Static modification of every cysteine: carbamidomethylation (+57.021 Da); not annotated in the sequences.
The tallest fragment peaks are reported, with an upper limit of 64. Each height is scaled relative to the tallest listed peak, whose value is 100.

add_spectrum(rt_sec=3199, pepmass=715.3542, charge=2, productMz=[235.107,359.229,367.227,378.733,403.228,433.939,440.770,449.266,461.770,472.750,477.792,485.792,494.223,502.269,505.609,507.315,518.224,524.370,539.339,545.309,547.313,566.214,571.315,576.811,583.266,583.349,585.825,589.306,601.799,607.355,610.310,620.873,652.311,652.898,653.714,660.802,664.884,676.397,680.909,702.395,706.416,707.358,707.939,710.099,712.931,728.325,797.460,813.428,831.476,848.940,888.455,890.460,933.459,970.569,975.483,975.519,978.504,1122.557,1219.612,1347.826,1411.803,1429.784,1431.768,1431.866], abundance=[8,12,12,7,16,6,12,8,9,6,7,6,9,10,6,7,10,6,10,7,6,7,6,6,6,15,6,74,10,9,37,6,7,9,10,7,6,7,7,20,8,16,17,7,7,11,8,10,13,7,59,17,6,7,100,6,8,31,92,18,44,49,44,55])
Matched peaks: int(FS) 235.11 | y3 403.23 | int(PFSGE) 518.22 | y4 589.31 | y10-NH3^2+ 601.80 | y10^2+ 610.31 | y5 702.40 | b7 728.33 | y6-H2O 813.43 | y7 888.46 | y8 975.48 | y9 1122.56 | y10 1219.61
ID: [Gln->pyro-Glu]-QVPFSGEIWIDR - 0.99
Modified residues: cyclisation to pyroglutamate on the N-terminus
Formula: C67H96N16O19
Calculated mass: 1428.7038 Da
Error: -6.9 ppm
Bond coverage: 7 of 11
Protein: Glutamine--tRNA ligase (glnS, Q8X9H8)
Observed mass: 1428.694 Da
Order not shown by the fragments: Q1-V2, G6-E7, I10-R12

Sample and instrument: The study covers Saccharomyces cerevisiae and Escherichia coli str. K-12 substr. W3110. Cleavage enzyme: trypsin. Which instrument? Bruker Daltonics timsTOF series.